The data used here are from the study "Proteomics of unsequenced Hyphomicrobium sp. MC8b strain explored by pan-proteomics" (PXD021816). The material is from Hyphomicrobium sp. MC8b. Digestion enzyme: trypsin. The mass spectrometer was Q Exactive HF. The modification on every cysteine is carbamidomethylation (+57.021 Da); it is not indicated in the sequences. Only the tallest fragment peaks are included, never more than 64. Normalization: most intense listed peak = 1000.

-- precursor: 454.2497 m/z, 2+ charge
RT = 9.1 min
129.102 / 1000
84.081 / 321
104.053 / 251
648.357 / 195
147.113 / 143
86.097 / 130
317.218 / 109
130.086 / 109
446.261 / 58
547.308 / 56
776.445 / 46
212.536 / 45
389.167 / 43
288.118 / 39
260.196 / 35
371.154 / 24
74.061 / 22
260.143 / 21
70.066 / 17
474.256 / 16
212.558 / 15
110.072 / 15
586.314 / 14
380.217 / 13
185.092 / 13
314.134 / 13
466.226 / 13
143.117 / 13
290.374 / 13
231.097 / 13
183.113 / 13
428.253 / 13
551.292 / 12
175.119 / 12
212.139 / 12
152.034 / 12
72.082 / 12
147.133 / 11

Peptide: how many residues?
Residues: 8.

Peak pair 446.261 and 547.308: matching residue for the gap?
For a gap of 101.047, the match is threonine (T), with residue mass 101.048.

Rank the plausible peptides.
MKTTEGLK [99%]

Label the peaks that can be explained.
Imm-T 74.061
Imm-K-NH3 84.081
Imm-L/I 86.097
Imm-M 104.053
y1-H2O 129.102
y1-NH3 130.086
y1 147.113
internal TE 231.097
b2 260.143
y2 260.196
internal TEG 288.118
y3 317.218
y7-NH3²⁺ 380.217
internal TTEG 389.167
y4-H2O 428.253
y4 446.261
y5 547.308
y6 648.357
y7 776.445

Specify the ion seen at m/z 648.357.
m/z 648.357 is identified as y6, representing the last 6 residues (TTEGLK), charge 1+.